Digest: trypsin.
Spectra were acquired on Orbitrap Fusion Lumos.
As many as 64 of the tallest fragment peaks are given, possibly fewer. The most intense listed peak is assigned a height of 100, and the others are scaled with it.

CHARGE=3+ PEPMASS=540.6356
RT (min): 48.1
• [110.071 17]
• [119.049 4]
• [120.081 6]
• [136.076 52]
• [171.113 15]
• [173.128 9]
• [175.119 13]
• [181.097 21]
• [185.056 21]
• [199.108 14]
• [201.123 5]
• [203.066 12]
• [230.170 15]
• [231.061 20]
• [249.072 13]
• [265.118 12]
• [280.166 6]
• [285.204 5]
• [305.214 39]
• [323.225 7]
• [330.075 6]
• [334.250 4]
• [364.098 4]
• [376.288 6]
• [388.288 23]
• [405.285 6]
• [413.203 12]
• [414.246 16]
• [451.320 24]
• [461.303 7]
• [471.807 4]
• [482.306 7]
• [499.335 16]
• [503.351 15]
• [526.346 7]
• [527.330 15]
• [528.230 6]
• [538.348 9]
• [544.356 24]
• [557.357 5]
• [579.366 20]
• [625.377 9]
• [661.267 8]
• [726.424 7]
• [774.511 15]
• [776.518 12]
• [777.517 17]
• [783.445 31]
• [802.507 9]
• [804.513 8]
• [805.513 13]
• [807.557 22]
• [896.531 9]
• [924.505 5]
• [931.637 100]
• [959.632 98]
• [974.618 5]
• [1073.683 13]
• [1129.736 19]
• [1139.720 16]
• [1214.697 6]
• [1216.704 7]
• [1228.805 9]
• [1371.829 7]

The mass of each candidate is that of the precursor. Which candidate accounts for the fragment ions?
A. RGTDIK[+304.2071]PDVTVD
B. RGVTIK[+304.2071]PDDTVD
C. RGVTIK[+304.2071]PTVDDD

C: RGVTIK[+304.2071]PTVDDD. How many b and y ions match? 0 for A, 4 for B and 8 for C.

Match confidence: secure, 99%
Peak assignments:
ion	m/z
y2-H2O	231.061
y2	249.072
a3	285.204
cleaved tag	305.214
y3	364.098
int PTVD	413.203
b4	414.246
b6-NH3++	471.807
a5	499.335
b5	527.330
int PTVDD	528.230
b8++	579.366
y6	661.267
a6	931.637
b6	959.632
b8-H2O	1139.720
b10	1371.829